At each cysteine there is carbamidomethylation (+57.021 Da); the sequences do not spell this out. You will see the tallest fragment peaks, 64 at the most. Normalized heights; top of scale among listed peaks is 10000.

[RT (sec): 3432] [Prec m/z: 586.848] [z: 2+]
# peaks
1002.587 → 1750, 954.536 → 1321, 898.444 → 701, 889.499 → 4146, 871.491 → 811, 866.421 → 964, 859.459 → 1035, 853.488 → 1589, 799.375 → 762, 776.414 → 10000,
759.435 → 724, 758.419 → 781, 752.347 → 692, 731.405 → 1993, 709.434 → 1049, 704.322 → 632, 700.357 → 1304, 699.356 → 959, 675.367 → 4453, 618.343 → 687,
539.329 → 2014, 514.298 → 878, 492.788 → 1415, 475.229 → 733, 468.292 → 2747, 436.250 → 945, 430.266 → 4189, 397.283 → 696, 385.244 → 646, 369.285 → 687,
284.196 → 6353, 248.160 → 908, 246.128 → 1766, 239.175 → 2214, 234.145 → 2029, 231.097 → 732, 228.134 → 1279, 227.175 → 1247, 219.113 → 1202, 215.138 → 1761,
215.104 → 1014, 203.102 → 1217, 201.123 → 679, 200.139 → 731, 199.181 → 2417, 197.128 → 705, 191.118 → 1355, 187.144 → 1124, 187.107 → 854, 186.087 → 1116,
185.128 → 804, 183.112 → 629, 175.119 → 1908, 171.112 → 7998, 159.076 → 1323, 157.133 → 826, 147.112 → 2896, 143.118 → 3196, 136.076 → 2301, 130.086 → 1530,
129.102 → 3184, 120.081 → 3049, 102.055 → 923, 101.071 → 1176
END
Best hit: VALLTGSTPVSK (very high, 99%)
Mods: none | Calculated monoisotopic mass: 1171.6812 Da | Matched intensity: 60% | Bonds covered: 8 of 11 | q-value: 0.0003 | Protein: DNA helicase (Mp_3g22370, A0AAF6B3J6) | Residues: 799-810 | Neutral mass: 1171.681 Da
Assignments:
m/z 776.414: y8
m/z 171.112: b2
m/z 284.196: b3
m/z 675.367: y7
m/z 430.266: y4
m/z 889.499: y9
m/z 143.118: a2
m/z 129.102: y1-18
m/z 147.112: y1
m/z 199.181: int. LL-28
m/z 234.145: y2
m/z 215.138: int. LT
m/z 1002.587: y10
m/z 130.086: y1-17
m/z 492.788: y10-18(2+)
m/z 159.076: int. TG
m/z 227.175: int. LL
m/z 187.144: int. LT-28
m/z 436.250: y9-18(2+)
m/z 187.107: int. VS
m/z 157.133: int. AL-28
m/z 871.491: y9-18
m/z 185.128: int. AL
m/z 197.128: int. PV
m/z 397.283: b4
m/z 618.343: y6
m/z 369.285: a4
m/z 385.244: int. LLTG

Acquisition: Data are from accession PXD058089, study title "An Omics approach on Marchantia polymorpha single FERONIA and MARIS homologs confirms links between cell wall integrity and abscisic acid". In terms of species, the sample is from Marchantia polymorpha. Experimental condition: run type: fraction series; material: thallus with rhizoids; pooled conditions: Tak-1, Tak-2, Mpfer-1, Mpmri-1; extract: strong cation exchange fractionation; fraction: SCX fraction 5. Digestion was done with trypsin. The instrument was Q Exactive Plus, and the fragmentation method was HCD.